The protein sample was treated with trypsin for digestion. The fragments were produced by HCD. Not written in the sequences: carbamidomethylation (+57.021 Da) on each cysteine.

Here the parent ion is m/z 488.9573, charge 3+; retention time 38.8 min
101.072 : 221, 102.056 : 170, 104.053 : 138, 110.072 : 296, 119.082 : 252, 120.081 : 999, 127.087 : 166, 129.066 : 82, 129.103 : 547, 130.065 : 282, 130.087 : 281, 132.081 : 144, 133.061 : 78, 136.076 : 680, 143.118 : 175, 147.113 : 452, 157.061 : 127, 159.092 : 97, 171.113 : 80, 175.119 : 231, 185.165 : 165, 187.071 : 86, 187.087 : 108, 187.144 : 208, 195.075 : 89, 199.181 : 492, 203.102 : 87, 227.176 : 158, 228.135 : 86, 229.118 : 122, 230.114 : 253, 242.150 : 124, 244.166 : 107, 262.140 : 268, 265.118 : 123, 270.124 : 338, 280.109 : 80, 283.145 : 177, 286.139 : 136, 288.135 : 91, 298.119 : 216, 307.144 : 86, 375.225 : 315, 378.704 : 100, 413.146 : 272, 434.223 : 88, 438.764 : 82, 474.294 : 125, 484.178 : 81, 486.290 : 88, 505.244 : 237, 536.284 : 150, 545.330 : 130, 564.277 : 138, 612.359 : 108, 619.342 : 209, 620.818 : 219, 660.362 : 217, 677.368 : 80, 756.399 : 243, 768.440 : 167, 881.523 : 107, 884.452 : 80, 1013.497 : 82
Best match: TQLLQLGVSHQLK, good, 90%
Modifications: none
Formula: C65H113N19O19
Precursor mass error: +2.8 ppm
Bond coverage: 4 of 12
Precursor neutral mass: 1463.850 Da
Annotation:
101.072 : 221 immonium Q, 102.056 : 170 ?, 104.053 : 138 ?, 110.072 : 296 immonium H, 119.082 : 252 ?, 120.081 : 999 ?, 127.087 : 166 ?, 129.066 : 82 ?, 129.103 : 547 y1-H2O, 130.065 : 282 ?, 130.087 : 281 y1-NH3, 132.081 : 144 ?, 133.061 : 78 ?, 136.076 : 680 ?, 143.118 : 175 ?, 147.113 : 452 y1, 157.061 : 127 ?, 159.092 : 97 ?, 171.113 : 80 ?, 175.119 : 231 ?, 185.165 : 165 ?, 187.071 : 86 ?, 187.087 : 108 ?, 187.144 : 208 ?, 195.075 : 89 ?, 199.181 : 492 ?, 203.102 : 87 ?, 227.176 : 158 ?, 228.135 : 86 ?, 229.118 : 122 ?, 230.114 : 253 b2, 242.150 : 124 ?, 244.166 : 107 ?, 262.140 : 268 ?, 265.118 : 123 ?, 270.124 : 338 ?, 280.109 : 80 ?, 283.145 : 177 ?, 286.139 : 136 ?, 288.135 : 91 ?, 298.119 : 216 ?, 307.144 : 86 ?, 375.225 : 315 ?, 378.704 : 100 ?, 413.146 : 272 ?, 434.223 : 88 ?, 438.764 : 82 ?, 474.294 : 125 ?, 484.178 : 81 ?, 486.290 : 88 ?, 505.244 : 237 ?, 536.284 : 150 ?, 545.330 : 130 ?, 564.277 : 138 ?, 612.359 : 108 ?, 619.342 : 209 ?, 620.818 : 219 ?, 660.362 : 217 ?, 677.368 : 80 ?, 756.399 : 243 ?, 768.440 : 167 y7, 881.523 : 107 y8, 884.452 : 80 ?, 1013.497 : 82 ?